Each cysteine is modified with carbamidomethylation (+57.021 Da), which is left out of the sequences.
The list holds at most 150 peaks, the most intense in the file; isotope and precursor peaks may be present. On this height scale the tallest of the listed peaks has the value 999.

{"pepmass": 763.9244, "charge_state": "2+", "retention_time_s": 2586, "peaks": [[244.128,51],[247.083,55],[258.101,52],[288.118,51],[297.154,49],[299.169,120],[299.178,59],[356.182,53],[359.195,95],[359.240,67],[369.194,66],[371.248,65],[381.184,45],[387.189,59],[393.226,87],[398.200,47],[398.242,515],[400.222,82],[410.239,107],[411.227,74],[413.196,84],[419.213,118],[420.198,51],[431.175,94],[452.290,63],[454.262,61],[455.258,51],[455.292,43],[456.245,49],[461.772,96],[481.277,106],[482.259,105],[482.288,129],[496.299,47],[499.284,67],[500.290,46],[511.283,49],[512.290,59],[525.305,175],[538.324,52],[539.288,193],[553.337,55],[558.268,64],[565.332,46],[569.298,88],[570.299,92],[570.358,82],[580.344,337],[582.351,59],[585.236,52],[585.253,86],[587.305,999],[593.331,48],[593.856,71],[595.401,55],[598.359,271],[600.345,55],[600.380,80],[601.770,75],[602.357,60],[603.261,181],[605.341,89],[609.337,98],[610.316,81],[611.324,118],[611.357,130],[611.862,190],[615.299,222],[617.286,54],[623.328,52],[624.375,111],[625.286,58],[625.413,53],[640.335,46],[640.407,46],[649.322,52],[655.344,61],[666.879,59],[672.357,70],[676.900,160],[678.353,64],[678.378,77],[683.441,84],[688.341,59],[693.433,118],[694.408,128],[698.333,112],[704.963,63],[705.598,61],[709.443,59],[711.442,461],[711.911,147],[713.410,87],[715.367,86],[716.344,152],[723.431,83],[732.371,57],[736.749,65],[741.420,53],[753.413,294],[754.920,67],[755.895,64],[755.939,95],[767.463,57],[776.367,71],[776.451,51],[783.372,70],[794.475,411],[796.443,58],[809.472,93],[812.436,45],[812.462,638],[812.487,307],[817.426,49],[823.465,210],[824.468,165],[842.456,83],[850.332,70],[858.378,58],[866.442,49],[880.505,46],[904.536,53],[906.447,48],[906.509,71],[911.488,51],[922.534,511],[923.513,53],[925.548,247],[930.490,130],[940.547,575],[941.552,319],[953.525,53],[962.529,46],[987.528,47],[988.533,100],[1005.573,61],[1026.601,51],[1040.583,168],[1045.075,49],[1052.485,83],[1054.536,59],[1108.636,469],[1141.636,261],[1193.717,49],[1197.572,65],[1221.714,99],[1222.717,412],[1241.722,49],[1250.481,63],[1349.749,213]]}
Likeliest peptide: VGAAVTVLTQPAIEAS (firm)
PTMs: none
Elemental formula: C67H115N17O23
Mass error: -0.6 ppm
Intensity explained: 39%
Species: Caulobacter vibrioides
Measured neutral mass: 1525.834 Da
Peptide ends: one end was not made by the enzyme
Stretches of unproven order: V1-A4, P11-A12, E14-S16
Peaks accounted for:
  288.118 y3-H2O
  297.154 int(QPA)
  299.169 b4
  398.242 b5
  410.239 int(QPAI)
  411.227 int(PAIE)
  419.213 y4
  481.277 b6-H2O
  482.259 int(PAIEA)
  499.284 b6
  500.290 b6 13C
  569.298 y6-H2O
  570.358 a7
  580.344 b7-H2O
  587.305 y6
  598.359 b7
  683.441 a8
  693.433 b8-H2O
  698.333 y7-NH3
  711.442 b8
  715.367 y7
  754.920 p-H2O(2+)
  794.475 b9-H2O
  812.487 b9
  911.488 y9-H2O
  922.534 b10-H2O
  923.513 b10-NH3
  940.547 b10
  941.552 b10 13C
  1108.636 b12
  1221.714 b13

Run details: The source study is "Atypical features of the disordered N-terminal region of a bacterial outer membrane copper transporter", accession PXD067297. Origin (species): Caulobacter vibrioides NA1000. Experimental condition: strain: NA1000; medium: PYE. Proteolytic enzyme: trypsin. The spectra were recorded on timsTOF Pro.